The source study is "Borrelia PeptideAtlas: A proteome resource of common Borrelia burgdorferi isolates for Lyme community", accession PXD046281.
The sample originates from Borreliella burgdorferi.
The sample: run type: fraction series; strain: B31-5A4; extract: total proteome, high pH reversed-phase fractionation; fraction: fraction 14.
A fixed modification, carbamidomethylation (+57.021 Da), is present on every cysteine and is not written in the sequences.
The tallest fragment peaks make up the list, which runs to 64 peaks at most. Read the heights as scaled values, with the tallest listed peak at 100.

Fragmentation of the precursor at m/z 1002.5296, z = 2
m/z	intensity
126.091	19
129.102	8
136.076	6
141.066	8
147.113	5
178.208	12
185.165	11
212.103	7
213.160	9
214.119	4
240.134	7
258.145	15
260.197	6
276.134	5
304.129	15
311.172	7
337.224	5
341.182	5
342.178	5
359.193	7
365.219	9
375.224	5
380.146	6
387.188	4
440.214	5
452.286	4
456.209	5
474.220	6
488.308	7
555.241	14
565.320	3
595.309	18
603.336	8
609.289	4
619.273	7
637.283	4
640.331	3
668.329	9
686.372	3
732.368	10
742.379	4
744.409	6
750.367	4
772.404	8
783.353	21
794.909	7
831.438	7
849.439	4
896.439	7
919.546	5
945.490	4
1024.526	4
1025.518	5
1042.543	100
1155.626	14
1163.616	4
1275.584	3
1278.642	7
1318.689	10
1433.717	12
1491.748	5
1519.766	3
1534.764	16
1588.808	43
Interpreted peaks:
  147.113 y1 +K
  260.197 y2 +L
  375.224 y3 +D
  488.308 y4 +I
  603.336 y5 +D
  945.490 y8 +NVE
  1042.543 y9 +P
  1155.626 y10 +I
  1318.689 y11 +Y
  1433.717 y12 +D
  1534.764 y13 +T
  686.372 b6
  849.439 b7 +Y
  129.102 y1-H2O
  1024.526 y9-H2O
  1025.518 y9-NH3
  452.286 b4-H2O
  750.367 b13-NH3(2+)
  311.172 internal-PNV
  380.146 internal-TDY
  440.214 internal-PNVE
  555.241 internal-PNVED
  668.329 internal-PNVEDI
  136.076 Y immonium
Peptide: (ac)-IVSKTDYIPNVEDIDLK
How sure: probable
Other candidates: IVSK(ac)TDYIPNVEDIDLK, unlikely
Same sequence; the site is what is uncertain.
Mods: acetylation on the N-terminus
Molecular formula: C90H146N20O31
Share of listed intensity explained: 44%
Order not shown by the fragments: I1-K4, N10-E12